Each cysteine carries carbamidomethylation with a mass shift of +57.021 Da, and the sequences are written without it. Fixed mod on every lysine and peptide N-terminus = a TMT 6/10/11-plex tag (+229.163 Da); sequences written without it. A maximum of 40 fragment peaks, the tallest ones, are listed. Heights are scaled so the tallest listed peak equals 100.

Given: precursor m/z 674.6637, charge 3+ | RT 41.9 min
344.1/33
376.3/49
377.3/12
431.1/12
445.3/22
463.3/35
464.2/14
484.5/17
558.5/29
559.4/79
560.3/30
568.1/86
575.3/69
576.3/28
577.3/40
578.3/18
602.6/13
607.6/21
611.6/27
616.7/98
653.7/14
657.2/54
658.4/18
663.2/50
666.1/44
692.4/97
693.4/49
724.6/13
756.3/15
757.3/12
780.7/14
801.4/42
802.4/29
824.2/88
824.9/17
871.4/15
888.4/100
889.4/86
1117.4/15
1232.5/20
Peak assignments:
y1 376.3
y2 463.3
y3 577.3
y4 692.4
y8^2 568.1
y9^2 611.6
y11^2 724.6
b3 575.3
b5 801.4
b6 888.4
b9^2 616.7
b10^2 666.1
b13^2 824.2
y2-18 445.3
b6-17 871.4
b7-18^2 484.5
y1 13C 377.3
y2 13C 464.2
b3 13C 576.3
y3 13C 578.3
y4 13C 693.4
Candidate: ESEPESPMDVDNSK (99%)
Modified residues: only the fixed ones; Chemical formula: C78[13C]8H138N18[15N]2O33S; Precursor error: +1.4 ppm; Explained intensity: 63%; Bonds covered: 8 of 13; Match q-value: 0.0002; Protein: Poly(ADP-ribose) glycohydrolase (PARG, Q86W56); Location: 297-310; Organism: Homo sapiens; Observed mass: 2020.969 Da

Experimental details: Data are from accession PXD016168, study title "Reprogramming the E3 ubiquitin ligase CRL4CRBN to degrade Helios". The sample analysed here came from Homo sapiens. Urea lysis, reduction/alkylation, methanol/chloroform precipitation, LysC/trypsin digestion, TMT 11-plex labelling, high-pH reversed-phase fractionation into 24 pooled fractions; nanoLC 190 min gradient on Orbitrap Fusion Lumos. Sample conditions: run type: fraction series; strain: Jurkat; material: cells; health: T-cell acute lymphoblastic leukemia cell line; time: 4 hours; tmt channels: vehicle (DMSO) x3, ALV1 1 µM, ALV2 1 µM; fraction: 1. Digestion protease: trypsin. Instrument and fragmentation method: Orbitrap Fusion Lumos, CID. MS2 resolution: low (0.5 m/z tolerance).